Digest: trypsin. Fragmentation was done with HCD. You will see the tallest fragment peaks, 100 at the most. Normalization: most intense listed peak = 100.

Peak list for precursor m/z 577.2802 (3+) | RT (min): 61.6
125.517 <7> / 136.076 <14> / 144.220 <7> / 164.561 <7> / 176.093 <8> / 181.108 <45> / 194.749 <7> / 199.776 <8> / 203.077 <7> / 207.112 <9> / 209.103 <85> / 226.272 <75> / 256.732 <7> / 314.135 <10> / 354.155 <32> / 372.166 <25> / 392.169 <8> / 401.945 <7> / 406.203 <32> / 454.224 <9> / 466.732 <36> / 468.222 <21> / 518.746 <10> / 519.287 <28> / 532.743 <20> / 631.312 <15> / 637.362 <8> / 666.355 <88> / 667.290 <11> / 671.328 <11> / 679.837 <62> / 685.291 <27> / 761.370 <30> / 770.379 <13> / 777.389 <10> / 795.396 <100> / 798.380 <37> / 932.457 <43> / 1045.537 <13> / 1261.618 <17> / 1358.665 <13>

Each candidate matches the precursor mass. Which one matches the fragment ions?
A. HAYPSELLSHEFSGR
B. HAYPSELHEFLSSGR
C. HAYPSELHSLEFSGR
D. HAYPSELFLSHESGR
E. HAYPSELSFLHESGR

B, that is, HAYPSELHEFLSSGR.

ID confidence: 0.99
Annotated peaks:
- immonium Y, 136.08
- a2, 181.11
- b2, 209.10
- int. PSE, 314.14
- b3-H2O, 354.16
- b3, 372.17
- y4, 406.20
- y8++, 466.73
- b8++, 468.22
- y5, 519.29
- b9++, 532.74
- y11++, 631.31
- y6, 666.36
- y12-NH3++, 671.33
- y12++, 679.84
- b6, 685.29
- y13++, 761.37
- a7, 770.38
- y7-H2O, 777.39
- y7, 795.40
- b7, 798.38
- y8, 932.46
- y9, 1045.54
- y11, 1261.62
- y12, 1358.67